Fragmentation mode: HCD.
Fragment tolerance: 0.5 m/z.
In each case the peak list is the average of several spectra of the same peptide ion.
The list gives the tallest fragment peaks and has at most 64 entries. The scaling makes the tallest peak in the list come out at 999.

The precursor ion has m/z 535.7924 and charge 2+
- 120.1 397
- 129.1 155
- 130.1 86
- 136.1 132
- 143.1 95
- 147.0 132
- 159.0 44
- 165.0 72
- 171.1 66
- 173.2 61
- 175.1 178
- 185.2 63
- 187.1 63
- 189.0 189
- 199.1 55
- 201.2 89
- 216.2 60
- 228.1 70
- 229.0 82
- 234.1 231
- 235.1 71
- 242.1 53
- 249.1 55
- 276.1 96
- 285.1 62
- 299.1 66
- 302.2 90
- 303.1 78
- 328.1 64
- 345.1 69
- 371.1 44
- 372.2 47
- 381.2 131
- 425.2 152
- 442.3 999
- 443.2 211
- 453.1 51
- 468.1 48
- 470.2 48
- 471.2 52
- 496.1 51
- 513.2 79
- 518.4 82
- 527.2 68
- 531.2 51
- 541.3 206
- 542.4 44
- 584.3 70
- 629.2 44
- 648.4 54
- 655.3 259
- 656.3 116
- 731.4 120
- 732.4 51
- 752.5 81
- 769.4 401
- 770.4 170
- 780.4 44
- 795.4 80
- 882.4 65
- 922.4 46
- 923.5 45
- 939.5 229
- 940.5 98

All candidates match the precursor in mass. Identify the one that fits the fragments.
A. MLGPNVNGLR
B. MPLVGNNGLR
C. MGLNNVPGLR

MGLNNVPGLR, choice C. Tally of matched b and y ions: 7 for A, 5 for B and 13 for C.

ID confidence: 99%
Fragment matches: b2-H2O (171.1), y1 (175.1), b2 (189.0), b3 (302.2), y3 (345.1), y4-NH3 (425.2), y4 (442.3), y4 isotope (443.2), b5-NH3 (513.2), y5 (541.3), y5 isotope (542.4), b6 (629.2), y6 (655.3), y6 isotope (656.3), y7-NH3 (752.5), y7 (769.4), y7 isotope (770.4), y8 (882.4), y9-NH3 (922.4), y9 (939.5), y9 isotope (940.5)